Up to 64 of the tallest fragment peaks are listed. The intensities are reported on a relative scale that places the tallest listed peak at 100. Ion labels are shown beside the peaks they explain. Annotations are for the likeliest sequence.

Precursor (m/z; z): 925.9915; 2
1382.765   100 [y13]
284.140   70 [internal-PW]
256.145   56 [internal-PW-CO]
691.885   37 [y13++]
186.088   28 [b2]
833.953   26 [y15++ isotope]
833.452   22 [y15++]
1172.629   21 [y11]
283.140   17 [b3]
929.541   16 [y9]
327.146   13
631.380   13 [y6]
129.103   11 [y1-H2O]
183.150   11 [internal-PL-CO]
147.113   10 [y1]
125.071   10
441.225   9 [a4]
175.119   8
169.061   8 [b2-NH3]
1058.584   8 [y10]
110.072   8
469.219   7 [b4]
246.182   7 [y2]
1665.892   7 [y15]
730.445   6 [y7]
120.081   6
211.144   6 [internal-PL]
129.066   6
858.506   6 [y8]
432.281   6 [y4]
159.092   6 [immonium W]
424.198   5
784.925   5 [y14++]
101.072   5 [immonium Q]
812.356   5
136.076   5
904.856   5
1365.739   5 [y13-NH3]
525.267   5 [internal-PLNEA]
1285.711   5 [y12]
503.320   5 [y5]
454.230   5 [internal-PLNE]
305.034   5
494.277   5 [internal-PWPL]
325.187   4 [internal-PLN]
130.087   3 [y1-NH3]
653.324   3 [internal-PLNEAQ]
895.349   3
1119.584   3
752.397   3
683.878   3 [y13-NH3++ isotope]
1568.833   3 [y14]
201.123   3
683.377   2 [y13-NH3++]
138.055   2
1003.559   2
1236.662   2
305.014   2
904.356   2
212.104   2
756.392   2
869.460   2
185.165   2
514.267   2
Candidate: GQPWPLNEAQVQASVVK (confidence 99%)
Modified residues: none | Molecular formula: C83H131N23O25 | Precursor error: -0.1 ppm | Intensity explained: 84% | From protein: Treacle protein (TCOF1, Q13428) | Organism: Homo sapiens | Precursor neutral mass: 1849.968 Da

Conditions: Source species: Homo sapiens. The sample: material: kidney tissue; method: LC-MS/MS, Q Exactive HF. Fragmentation type: HCD.